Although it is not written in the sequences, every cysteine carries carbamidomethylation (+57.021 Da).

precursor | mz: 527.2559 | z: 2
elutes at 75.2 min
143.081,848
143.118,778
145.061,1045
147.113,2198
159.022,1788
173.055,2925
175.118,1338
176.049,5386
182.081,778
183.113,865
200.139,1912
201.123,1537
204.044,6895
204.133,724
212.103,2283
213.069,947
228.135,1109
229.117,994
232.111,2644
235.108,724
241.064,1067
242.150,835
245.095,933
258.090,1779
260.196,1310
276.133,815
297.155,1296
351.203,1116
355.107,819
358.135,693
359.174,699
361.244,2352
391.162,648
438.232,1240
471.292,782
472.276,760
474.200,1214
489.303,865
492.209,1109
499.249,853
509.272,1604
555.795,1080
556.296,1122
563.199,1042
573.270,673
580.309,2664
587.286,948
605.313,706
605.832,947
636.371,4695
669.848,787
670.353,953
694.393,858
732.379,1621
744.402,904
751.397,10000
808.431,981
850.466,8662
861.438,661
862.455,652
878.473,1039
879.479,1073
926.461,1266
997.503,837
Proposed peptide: (carb)-CVDFQTLK
Reliability: confident
PTMs: carbamylation on the N-terminus; Calculated mass: 1052.4961 Da; Taxon: Homo sapiens
Fragment assignments:
* 147.113 = y1+
* 176.049 = a1+
* 204.044 = b1+
* 260.196 = y2+
* 276.133 = internal FQ
* 361.244 = y3+
* 391.162 = internal DFQ
* 471.292 = y4-H2O+
* 472.276 = y4-NH3+
* 489.303 = y4+
* 492.209 = internal DFQT
* 636.371 = y5+
* 751.397 = y6+
* 850.466 = y7+

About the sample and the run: The biological material was derived from Homo sapiens. Proteolysis: trypsin. These are HCD spectra.